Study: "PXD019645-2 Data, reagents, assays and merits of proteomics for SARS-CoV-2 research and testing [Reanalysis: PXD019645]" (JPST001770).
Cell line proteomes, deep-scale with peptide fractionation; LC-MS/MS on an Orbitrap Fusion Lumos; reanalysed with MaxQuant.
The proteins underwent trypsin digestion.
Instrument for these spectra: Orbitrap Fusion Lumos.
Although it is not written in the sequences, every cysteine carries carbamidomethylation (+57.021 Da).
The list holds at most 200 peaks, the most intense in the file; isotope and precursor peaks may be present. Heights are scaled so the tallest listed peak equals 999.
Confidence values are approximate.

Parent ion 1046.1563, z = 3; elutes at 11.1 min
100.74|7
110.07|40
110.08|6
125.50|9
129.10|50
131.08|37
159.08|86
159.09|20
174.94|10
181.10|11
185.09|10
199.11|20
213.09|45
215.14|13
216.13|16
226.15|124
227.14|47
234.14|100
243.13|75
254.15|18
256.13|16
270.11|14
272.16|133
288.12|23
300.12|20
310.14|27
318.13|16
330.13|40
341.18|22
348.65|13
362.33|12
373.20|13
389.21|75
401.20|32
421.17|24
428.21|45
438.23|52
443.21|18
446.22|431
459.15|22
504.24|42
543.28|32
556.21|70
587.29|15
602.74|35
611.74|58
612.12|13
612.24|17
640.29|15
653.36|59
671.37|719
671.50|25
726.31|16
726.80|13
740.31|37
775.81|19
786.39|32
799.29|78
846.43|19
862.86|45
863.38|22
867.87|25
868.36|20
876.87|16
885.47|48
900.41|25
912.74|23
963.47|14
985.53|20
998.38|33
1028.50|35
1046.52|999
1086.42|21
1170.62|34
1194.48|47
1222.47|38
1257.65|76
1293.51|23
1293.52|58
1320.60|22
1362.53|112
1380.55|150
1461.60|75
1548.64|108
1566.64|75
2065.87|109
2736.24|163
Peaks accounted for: imm. H 110.07, y1-H2O+ 129.10, a2+ 131.08, b2+ 159.08, imm. W 159.09, internal-PD-CO 185.09, internal-PD 213.09, internal-LE-CO 215.14, y2-H2O+ 216.13, internal-PK 226.15, y2+ 234.14, internal-LE 243.13, b3-H2O+ 254.15, b3+ 272.16, internal-PDS 300.12, internal-PPD 310.14, internal-DPK 341.18, b4+ 401.20, y4-H2O+ 428.21, internal-DPKP 438.23, y4+ 446.22, internal-PDMD 459.15, internal-PPDMD 556.21, y6-H2O+ 653.36, y6+ 671.37, y7+ 786.39, y8+ 885.47, y11+ 1257.65, y25+ 2736.24
ID: SALEPPDMDQDAQSHASVSWVVDPKPDSK - 0.90
Chemical formula: C134H206N36O49S | Calculated monoisotopic mass: 3135.4455 Da | Mass error: +0.5 ppm | Share of listed intensity explained: 47% | Bonds covered: 9 of 28 | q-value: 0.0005 | Measured neutral mass: 3135.447 Da | Order taken from the database: S1-A2, P5-V18, S19-V21, P24-K25, P26-D27, S28-K29